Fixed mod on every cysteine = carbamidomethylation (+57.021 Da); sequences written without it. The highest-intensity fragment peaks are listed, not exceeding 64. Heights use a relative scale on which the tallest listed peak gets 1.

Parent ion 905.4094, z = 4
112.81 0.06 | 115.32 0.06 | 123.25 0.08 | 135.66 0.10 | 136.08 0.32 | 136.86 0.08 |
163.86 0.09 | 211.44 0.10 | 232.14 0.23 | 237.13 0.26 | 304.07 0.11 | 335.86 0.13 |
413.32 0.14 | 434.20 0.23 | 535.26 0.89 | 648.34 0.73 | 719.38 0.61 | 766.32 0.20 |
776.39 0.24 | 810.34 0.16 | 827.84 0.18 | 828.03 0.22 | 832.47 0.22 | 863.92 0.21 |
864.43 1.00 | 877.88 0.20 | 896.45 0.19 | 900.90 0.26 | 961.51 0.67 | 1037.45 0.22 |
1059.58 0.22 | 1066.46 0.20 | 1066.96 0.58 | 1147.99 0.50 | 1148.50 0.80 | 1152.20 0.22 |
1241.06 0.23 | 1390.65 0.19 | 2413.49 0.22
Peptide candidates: {"ALYCVCHKSTYSPLPDDYNCNVELALTSDGR": "tentative"}
Explained peaks: y2 232.14, y4 434.20, y5 535.26, y6 648.34, y7 719.38, y8 832.47, y9 961.51, immonium Y 136.08

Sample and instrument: The specimen is from Homo sapiens. The spectra were recorded with HCD fragmentation.